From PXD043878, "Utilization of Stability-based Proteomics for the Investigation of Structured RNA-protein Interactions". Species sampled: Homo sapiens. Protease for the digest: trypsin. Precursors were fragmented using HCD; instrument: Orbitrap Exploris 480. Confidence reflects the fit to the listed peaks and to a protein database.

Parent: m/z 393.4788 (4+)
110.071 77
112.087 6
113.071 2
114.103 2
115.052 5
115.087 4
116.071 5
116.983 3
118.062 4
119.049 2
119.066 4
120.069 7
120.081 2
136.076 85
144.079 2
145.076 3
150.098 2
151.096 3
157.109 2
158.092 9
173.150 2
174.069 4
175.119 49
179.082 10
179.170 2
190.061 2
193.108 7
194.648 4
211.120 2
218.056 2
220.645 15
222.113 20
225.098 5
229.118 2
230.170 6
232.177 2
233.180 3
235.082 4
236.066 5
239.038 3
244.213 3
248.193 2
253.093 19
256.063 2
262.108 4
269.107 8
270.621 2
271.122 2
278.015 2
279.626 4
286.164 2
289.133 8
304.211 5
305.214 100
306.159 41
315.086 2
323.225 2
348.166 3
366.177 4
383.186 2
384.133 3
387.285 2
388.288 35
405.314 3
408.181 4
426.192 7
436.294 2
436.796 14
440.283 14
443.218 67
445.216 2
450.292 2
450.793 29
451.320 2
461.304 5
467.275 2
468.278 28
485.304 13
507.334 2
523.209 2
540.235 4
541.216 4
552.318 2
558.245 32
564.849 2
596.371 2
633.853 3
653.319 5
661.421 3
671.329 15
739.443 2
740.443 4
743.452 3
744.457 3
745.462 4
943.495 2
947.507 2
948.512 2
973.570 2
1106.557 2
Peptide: [+304.2071]-YK[+304.2071]LDHMR
Estimated confidence: 0.99
Modifications: a TMTpro tag on the N-terminus and a TMTpro tag on K2
Precursor error: -5.4 ppm
Intensity explained: 71%
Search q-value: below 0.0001
Organism: Homo sapiens
Neutral mass: 1569.886 Da
Ion assignments: 110.071 (immonium H), 112.087 (immonium R-NH3), 136.076 (immonium Y), 157.109 (y1-H2O), 158.092 (y1-NH3), 175.119 (y1), 222.113 (y3++), 225.098 (internal-DH-CO), 229.118 (internal-LD), 253.093 (internal-DH), 269.107 (internal-HM), 270.621 (y4-H2O++), 279.626 (y4++), 289.133 (y2-NH3), 305.214 (whole tag), 306.159 (y2), 366.177 (internal-LDH), 384.133 (internal-DHM), 426.192 (y3-NH3), 440.283 (a1), 443.218 (y3), 450.793 (b2++), 468.278 (b1), 507.334 (b3++), 540.235 (y4-H2O), 541.216 (y4-NH3), 552.318 (y6++), 558.245 (y4), 564.849 (b4++), 653.319 (y5-H2O), 661.421 (internal-K[+304.2071]LD), 671.329 (y5)